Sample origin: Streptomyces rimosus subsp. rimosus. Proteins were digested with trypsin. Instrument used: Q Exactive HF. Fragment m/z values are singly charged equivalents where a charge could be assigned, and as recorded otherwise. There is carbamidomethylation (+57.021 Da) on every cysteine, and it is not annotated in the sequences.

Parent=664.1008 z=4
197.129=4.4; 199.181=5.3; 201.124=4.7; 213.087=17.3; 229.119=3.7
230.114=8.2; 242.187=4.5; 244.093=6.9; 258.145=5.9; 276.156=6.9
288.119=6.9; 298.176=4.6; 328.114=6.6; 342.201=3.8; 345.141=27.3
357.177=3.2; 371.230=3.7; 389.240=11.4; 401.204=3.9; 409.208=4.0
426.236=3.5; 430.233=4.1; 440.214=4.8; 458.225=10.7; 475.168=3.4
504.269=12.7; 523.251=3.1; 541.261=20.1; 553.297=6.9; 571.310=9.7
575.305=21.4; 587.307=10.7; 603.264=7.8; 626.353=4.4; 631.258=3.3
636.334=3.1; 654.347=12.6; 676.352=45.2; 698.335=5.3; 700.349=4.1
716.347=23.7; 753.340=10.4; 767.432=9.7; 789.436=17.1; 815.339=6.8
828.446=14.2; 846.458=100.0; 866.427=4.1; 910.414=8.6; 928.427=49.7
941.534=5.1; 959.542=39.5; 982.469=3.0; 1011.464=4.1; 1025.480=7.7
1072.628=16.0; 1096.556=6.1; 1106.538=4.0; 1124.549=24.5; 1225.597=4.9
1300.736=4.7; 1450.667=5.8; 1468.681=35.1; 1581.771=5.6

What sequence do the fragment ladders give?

The precursor m/z of 664.1008 at charge 4+ translates to a neutral mass of 2652.374 Da.

For the y series, read from the C-terminus and start from water plus a proton (19.018):
y2 276.156: +257.138 = perhaps E + K, or R + T (order unknown)
y3 389.240: +113.084 = L/I
y4 504.269: +115.029 = D
y5 575.305: +71.036 = A
y6 676.352: +101.047 = T
y7 789.436: +113.084 = L/I
y8 846.458: +57.022 = G
y9 959.542: +113.084 = L/I
y10 1072.628: +113.086 = L/I
y12 1300.736: +228.108 = perhaps D + L/I, or E + V, or M + P (order unknown)
Subtract the last y ion from the whole peptide (MH+): 1352.65 = an unresolved gap

b ladder as read from the N-terminus, with a proton (1.007) as the base:
b2 242.187: +241.180 = perhaps K + L/I (order unknown)
b3 371.230: +129.043 = E
b5 587.307: +216.077 = perhaps D + T, or E + S (order unknown)
b6 716.347: +129.040 = E
b8 928.427: +212.080 = perhaps D + P (order unknown)
b9 1025.480: +97.053 = P
b10 1124.549: +99.069 = V
b11 1225.597: +101.048 = T
b13 1468.681: +243.084 = perhaps D + Q, or E + N, or G + W (order unknown)
b14 1581.771: +113.090 = L/I

The complement of y 1300.736 lies 128.06 from b 1225.597: Q
The complement of y 1300.736 lies 115.03 from b 1468.681: D

Result: (241.180 Da)E(216.077 Da)E(212.080 Da)PVTQDLLLGLTADL(257.138 Da), incomplete where a mass is shown. L = Leu or Ile.

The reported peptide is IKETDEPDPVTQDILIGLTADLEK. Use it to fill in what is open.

The gap of 241.180 is IK, calculated 241.179.
The gap of 216.077 is TD, calculated 216.075.
The gap of 212.080 is PD, calculated 212.080.
The gap of 257.138 is EK, calculated 257.138.
Total: 2652.375 Da calculated, 2652.374 Da from the precursor.

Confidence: 99%
Ion assignments: 846.458: y8, 928.427: b8, 676.352: y6, 959.542: y9, 1468.681: b13, 345.141: internal TQD, 1124.549: b10, 716.347: b6, 575.305: y5, 541.261: internal PVTQD, 213.087: internal PD, 789.436: y7, 1072.628: y10, 828.446: y8-H2O, 504.269: y4, 654.347: internal PVTQDI, 389.240: y3, 587.307: b5, 458.225: internal TQDI, 910.414: b8-H2O, 230.114: internal TQ, 1025.480: b9, 288.119: internal TAD, 276.156: y2, 244.093: internal QD, 1096.556: a10, 258.145: y2-H2O, 1450.667: b13-H2O, 1581.771: b14, 698.335: b6-H2O, 941.534: y9-H2O, 1225.597: b11, 201.124: internal VT, 1300.736: y12, 298.176: internal PVT, 242.187: b2, 197.129: internal PV, 1106.538: b10-H2O, 409.208: internal PDPV, 401.204: internal LTAD, 342.201: internal DIL, 371.230: b3, 229.119: internal DI, 426.236: internal PVTQ, 475.168: internal ETDE, 357.177: internal QDI